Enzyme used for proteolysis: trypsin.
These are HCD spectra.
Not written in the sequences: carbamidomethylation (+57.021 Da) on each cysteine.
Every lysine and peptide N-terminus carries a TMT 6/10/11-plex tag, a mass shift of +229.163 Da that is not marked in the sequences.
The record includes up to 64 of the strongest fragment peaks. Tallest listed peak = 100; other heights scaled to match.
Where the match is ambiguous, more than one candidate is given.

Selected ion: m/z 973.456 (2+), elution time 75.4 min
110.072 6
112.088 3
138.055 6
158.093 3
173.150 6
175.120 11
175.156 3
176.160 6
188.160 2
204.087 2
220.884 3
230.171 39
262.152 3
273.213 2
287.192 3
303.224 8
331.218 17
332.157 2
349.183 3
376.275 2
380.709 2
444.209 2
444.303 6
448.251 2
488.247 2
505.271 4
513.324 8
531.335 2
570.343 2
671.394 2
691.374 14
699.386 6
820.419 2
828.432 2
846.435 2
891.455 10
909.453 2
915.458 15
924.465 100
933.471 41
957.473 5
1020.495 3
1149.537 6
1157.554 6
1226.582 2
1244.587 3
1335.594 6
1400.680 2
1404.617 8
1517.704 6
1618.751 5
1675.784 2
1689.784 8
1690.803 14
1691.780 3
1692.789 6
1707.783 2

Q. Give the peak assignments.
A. precursor-H3PO4++ = 924.465, cleaved tag = 230.171, b1+ = 331.218, y7+ = 691.374, y1+ = 175.120, y9+ = 891.455, b3-H3PO4+ = 513.324, y14-H3PO4+ = 1404.617, a1+ = 303.224, b2+ = 444.303, y11+ = 1149.537, y15-H3PO4+ = 1517.704, b5-H3PO4+ = 699.386, y13+ = 1335.594, b9-H3PO4+ = 1157.554, b7-H3PO4+ = 957.473, y5+ = 505.271, y1-NH3+ = 158.093, y2+ = 262.152, b10-H3PO4+ = 1244.587, y10+ = 1020.495, y3+ = 349.183, R-NH3 immonium = 112.088, b12-H3PO4+ = 1400.680, y3-NH3+ = 332.157, b4-H3PO4+ = 570.343, b6-H3PO4+ = 828.432, y5-NH3+ = 488.247, y8+ = 820.419, y4+ = 448.251

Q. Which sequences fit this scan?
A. TLS(+79.97)GEEEAESVGVSSR 99%